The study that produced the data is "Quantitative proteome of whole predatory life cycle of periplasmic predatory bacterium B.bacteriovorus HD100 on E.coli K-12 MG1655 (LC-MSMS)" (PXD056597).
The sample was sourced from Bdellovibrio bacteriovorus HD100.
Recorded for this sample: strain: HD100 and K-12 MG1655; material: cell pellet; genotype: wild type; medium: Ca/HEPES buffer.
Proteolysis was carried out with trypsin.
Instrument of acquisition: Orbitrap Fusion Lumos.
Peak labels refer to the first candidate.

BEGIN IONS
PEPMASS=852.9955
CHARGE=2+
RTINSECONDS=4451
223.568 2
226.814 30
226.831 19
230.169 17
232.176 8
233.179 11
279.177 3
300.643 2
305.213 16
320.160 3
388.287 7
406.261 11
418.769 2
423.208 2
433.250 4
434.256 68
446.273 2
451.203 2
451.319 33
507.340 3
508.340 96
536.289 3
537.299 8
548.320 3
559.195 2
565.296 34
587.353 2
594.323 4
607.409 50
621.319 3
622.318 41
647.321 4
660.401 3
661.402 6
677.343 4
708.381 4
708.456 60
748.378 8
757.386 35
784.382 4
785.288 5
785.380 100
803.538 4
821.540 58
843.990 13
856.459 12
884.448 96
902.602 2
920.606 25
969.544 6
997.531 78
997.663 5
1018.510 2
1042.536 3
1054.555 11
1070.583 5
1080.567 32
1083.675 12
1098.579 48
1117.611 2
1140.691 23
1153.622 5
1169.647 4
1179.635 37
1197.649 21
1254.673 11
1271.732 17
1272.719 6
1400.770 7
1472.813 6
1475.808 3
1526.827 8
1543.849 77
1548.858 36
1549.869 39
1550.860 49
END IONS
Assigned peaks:
451.319 → y1
508.340 → y2
607.409 → y3
708.456 → y4
821.540 → y5
920.606 → y6
1083.675 → y7
1140.691 → y8
1271.732 → y9
434.256 → b1
565.296 → b2
622.318 → b3
785.380 → b4
884.448 → b5
997.531 → b6
1098.579 → b7
1197.649 → b8
1254.673 → b9
902.602 → y6-18
1080.567 → b7-18
1179.635 → b8-18
406.261 → a1
537.299 → a2
594.323 → a3
757.386 → a4
856.459 → a5
969.544 → a6
1070.583 → a7
1169.647 → a8
843.990 → parent-18^2
320.160 → internal GYV
451.203 → internal MGYV
305.213 → tag ion
Possible peptides:
  [+304.2071]-EMGYVLTVGK[+304.2071] [very high, 99%]
Modified residues: a TMTpro tag on the N-terminus and a TMTpro tag on K10 | Elemental formula: C65[13C]14H131N13[15N]4O21S | Monoisotopic mass: 1703.9777 Da | Share of listed intensity explained: 71% | Backbone bonds with an ion: 9 of 9 | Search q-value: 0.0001 | Taxon: Bdellovibrio bacteriovorus | Observed mass: 1703.976 Da